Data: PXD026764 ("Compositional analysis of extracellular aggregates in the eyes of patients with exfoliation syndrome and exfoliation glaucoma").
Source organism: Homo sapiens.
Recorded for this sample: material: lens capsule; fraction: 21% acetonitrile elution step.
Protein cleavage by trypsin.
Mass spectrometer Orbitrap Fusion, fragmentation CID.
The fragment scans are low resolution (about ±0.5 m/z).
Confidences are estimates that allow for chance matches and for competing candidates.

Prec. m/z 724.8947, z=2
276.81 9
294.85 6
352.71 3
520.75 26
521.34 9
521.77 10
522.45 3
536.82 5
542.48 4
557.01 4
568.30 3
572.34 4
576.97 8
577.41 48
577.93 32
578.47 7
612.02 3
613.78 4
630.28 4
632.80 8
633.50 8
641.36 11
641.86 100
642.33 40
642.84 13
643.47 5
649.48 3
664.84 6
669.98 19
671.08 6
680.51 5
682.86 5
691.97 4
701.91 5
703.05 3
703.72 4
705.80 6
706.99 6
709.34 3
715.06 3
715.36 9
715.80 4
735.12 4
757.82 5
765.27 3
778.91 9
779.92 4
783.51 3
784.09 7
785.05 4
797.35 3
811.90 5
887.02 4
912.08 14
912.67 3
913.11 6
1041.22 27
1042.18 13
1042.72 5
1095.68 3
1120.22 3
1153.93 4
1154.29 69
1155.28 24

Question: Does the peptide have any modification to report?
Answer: Yes, the peptide carries a TMT 6/10/11-plex tag on the N-terminus.

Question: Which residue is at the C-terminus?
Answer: The residue is phenylalanine (F).

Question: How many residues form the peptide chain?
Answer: Residue count: 10.

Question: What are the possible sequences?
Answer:
1. (+229.16)-VDLLNQEIEF - 99%

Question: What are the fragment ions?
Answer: 276.81 -> y2-H2O; 294.85 -> y2; 536.82 -> y4; 557.01 -> b3; 664.84 -> y5; 669.98 -> b4; 671.08 -> b4 iso1; 778.91 -> y6; 779.92 -> y6 iso1; 784.09 -> b5; 785.05 -> b5 iso1; 912.08 -> b6; 1041.22 -> b7; 1042.18 -> b7 iso1; 1120.22 -> y9; 1154.29 -> b8; 1155.28 -> b8 iso1

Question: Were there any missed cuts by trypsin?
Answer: It has none.

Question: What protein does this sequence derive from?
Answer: Keratin, type II cytoskeletal 2 epidermal (KRT2, P35908), residues 303 to 312.

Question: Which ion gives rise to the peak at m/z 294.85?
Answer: The identity of the m/z 294.85 peak is y2: the last 2 residues (EF), charge 1+.

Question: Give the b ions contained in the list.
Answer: b3, b4, b5, b6, b7 and b8.